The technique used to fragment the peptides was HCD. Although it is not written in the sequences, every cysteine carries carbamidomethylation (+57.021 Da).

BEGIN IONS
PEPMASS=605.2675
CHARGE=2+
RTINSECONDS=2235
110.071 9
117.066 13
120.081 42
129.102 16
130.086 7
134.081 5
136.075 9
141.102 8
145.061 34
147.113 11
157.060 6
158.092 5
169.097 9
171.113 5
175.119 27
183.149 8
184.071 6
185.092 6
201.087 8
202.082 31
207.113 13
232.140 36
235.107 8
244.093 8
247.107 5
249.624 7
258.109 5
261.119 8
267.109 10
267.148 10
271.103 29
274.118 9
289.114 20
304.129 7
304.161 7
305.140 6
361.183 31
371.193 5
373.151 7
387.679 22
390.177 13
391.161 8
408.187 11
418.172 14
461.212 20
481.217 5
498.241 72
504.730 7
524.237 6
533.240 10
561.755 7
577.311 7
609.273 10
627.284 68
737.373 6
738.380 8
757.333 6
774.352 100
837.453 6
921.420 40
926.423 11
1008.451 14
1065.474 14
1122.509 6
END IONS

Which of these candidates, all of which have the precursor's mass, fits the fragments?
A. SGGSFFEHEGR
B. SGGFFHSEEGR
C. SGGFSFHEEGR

SGGSFFEHEGR, option A. In terms of matched b and y ions, the counts are 17 for A, 11 for B and 14 for C.

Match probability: 0.99
Fragment matches:
774.352 y6
498.241 y4
627.284 y5
120.081 immonium F
921.420 y7
232.140 y2
145.061 b2
361.183 y3
202.082 b3
271.103 b4-H2O
175.119 y1
387.679 y6++
289.114 b4
461.212 y7++
1065.474 y9
418.172 b5-H2O
1008.451 y8
117.066 a2
207.113 internal-SF-CO
609.273 y5-H2O
533.240 y9++
267.109 internal-EH
110.071 immonium H
261.119 a4
235.107 internal-SF
504.730 y8++
561.755 y10++
184.071 b3-H2O
305.140 y5-H2O++
757.333 y6-NH3
524.237 y9-H2O++
481.217 y4-NH3
158.092 y1-NH3